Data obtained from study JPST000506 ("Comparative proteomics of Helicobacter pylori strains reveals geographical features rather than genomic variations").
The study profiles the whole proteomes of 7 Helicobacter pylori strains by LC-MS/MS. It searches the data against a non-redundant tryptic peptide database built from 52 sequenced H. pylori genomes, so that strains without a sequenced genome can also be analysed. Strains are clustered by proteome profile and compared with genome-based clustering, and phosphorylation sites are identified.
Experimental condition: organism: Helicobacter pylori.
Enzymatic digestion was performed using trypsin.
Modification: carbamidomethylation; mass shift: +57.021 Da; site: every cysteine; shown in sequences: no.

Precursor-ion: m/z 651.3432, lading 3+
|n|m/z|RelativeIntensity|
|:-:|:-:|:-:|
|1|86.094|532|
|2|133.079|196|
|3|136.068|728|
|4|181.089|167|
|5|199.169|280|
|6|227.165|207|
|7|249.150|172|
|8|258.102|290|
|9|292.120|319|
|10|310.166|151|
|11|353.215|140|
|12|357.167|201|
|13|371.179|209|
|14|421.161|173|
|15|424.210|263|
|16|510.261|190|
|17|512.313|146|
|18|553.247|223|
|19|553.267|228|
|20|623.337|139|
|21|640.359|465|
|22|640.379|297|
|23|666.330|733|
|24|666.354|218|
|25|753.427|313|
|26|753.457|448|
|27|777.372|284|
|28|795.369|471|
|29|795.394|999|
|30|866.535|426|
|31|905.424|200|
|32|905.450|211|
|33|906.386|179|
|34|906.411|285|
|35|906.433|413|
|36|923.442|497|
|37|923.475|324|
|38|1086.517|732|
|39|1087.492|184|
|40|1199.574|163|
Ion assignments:
ion	m/z
imm(L/I)	86.094
y4	553.267
b6-NH3	623.337
b6	640.359
y5	666.354
b7	753.457
y6-H2O	777.372
y6	795.394
b8	866.535
y7-H2O	905.424
y7-NH3	906.411
y7	923.442
y8	1086.517
y9	1199.574
Ranked matches: {"ILQEVGILYQELENYK": 0.90}
Modifications: none | Precursor error: -11.5 ppm | Intensity explained: 44% | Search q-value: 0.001 | Specificity: one end was not made by the enzyme | Order not shown by the fragments: I1-G6, E13-K16